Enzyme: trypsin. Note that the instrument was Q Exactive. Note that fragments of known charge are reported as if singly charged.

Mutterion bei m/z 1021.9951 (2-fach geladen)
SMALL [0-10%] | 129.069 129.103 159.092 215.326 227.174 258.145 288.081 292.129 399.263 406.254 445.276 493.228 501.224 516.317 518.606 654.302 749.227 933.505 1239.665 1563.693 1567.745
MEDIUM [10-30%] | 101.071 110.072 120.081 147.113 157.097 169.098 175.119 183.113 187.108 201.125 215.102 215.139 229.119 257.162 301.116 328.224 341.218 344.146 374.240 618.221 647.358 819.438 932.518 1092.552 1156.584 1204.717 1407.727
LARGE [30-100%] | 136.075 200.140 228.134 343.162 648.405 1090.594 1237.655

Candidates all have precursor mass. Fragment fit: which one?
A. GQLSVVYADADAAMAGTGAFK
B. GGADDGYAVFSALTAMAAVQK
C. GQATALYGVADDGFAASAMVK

B: GGADDGYAVFSALTAMAAVQK. The b and y ions that match come to 1 for A, 10 for B and 1 for C.

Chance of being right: 0.99
Fragment annotation: y1 = 147.113 | y3 = 374.240 | y4 = 445.276 | y5 = 516.317 | y6 = 647.358 | y8 = 819.438 | y9 = 932.518 | y11 = 1090.594 | y12 = 1237.655 | b4 = 301.116 | y1-H2O = 129.103 | y2-H2O = 257.162 | y2-NH3 = 258.145 | b7-H2O = 618.221 | DDG internal = 288.081 | GYA internal = 292.129 | Q immonium = 101.071 | F immonium = 120.081 | Y immonium = 136.075